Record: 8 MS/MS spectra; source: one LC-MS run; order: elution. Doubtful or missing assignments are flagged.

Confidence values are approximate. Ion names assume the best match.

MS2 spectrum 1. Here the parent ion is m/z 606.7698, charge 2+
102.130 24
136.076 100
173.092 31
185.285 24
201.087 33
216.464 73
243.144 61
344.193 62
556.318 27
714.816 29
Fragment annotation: 201.087 -> b2 | 556.318 -> y5-CH4SO | 173.092 -> a2 | 136.076 -> imm Y
ID: AEYNDQGM[Oxidation]LR [low]

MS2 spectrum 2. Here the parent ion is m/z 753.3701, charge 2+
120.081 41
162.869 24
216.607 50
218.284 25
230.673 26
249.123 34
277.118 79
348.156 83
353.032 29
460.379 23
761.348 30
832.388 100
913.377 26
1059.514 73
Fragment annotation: 761.348 -> y6 | 832.388 -> y7 | 1059.514 -> y9 | 277.118 -> b2 | 348.156 -> b3 | 249.123 -> a2 | 120.081 -> imm F
ID: FEAVNIANTQENR [fairly high]
Modifications: none
Cleavages seen: 5 of 12
Source protein: fructose-bisphosphate aldolase (H312_01178, A0A059F2B3)

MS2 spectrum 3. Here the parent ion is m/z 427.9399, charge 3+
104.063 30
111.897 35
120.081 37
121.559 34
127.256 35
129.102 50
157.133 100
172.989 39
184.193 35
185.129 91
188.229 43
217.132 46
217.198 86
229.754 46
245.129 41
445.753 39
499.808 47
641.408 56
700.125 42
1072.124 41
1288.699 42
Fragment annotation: 499.808 -> y8++ | 185.129 -> b2 | 641.408 -> b6 | 157.133 -> a2 | 120.081 -> imm F
ID: ALVPFIIKPQR [fairly high]
Modifications: none
Cleavages seen: 3 of 10
Source protein: Uncharacterized protein (H312_01184, A0A059F349)

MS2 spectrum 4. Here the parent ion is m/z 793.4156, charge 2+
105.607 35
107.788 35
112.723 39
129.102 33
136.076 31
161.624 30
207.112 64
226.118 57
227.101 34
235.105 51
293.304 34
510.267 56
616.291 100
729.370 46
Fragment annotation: 616.291 -> y5 | 729.370 -> y6 | 235.105 -> b2 | 129.102 -> y1-H2O | 207.112 -> a2 | 226.118 -> internal PQ | 227.101 -> internal PE | 510.267 -> internal PQNAV
ID: SFIPQNAVIPEENK [low]

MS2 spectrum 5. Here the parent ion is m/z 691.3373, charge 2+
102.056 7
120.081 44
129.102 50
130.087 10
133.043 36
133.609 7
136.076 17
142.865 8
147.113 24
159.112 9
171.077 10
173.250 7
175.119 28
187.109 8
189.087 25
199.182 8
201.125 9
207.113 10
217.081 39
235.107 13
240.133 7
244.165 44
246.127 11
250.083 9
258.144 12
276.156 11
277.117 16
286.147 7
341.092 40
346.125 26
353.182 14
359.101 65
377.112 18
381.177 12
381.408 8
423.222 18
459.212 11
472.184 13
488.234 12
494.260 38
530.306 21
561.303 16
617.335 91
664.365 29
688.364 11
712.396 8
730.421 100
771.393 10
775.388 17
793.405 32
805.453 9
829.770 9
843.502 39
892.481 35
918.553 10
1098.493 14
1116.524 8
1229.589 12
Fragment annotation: 147.113 -> y1 | 276.156 -> y2 | 423.222 -> y3 | 494.260 -> y4 | 664.365 -> y6 | 793.405 -> y7 | 892.481 -> y8 | 217.081 -> b2 | 377.112 -> b3 | 129.102 -> y1-H2O | 130.087 -> y1-NH3 | 258.144 -> y2-H2O | 775.388 -> y7-H2O | 359.101 -> b3-H2O | 472.184 -> b4-H2O | 102.056 -> a1 | 189.087 -> a2 | 120.081 -> imm F | 133.043 -> imm C(cam)
ID: ESC[Carbamidomethyl]LVEGIAFEK [high]
Modifications: carbamidomethylation on C3
Cleavages seen: 9 of 11
Source protein: CCT-eta (H312_02070, A0A059F060)

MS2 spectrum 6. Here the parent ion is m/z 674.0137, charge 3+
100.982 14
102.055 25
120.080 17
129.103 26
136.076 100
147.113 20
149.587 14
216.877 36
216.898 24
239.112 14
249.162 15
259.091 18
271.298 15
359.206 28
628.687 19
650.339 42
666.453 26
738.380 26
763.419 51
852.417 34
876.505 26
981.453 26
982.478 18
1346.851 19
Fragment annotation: 147.113 -> y1 | 650.339 -> y6 | 763.419 -> y7 | 876.505 -> y8 | 239.112 -> b2 | 738.380 -> b7 | 852.417 -> b8 | 981.453 -> b9 | 129.103 -> y1-H2O | 102.055 -> imm E | 136.076 -> imm Y
ID: HTSIIGENEYLISDLSTK [fairly high]
Modifications: none
Cleavages seen: 8 of 17
Source protein: Uncharacterized protein (H312_03015, A0A059EXZ4)

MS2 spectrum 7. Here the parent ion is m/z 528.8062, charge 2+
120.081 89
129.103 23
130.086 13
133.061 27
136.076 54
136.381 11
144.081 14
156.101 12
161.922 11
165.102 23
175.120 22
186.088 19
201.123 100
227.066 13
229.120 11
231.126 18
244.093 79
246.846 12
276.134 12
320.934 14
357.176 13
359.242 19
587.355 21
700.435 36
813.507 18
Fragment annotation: 175.120 -> y1 | 359.242 -> y3 | 587.355 -> y5 | 700.435 -> y6 | 813.507 -> y7 | 244.093 -> b2 | 357.176 -> b3 | 229.120 -> y4-NH3++ | 227.066 -> b2-NH3
ID: DQLIIDIAR [high]
Modifications: none
Cleavages seen: 5 of 8
Source protein: V-type proton ATPase catalytic subunit A (H312_03283, A0A059EWM7)

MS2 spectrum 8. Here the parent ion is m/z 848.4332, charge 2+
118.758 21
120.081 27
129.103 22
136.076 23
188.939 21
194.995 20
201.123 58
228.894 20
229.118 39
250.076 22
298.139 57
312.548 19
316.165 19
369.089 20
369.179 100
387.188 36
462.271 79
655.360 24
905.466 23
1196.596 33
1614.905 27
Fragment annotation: 462.271 -> y4 | 905.466 -> y8 | 1196.596 -> y10 | 229.118 -> b2 | 387.188 -> b4 | 129.103 -> y1-H2O | 298.139 -> b3-H2O | 369.179 -> b4-H2O | 201.123 -> a2 | 316.165 -> internal PFA | 120.081 -> imm F | 136.076 -> imm Y
ID: DLSAIYQNLSEPFAK [fairly high]
Modifications: none
Cleavages seen: 5 of 14
Source protein: Bromo domain-containing protein (H312_02738, A0A059EYC7)

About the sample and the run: The analysed material came from Anncaliia algerae. Experimental condition: material: purified polar tubes from germinated spores; extract: sequential extract: 2.5% SDS, then 2.5% SDS with 100 mM DTT. Proteins were proteolysed with trypsin. Fragment spectra were generated by HCD and measured on Q Exactive HF.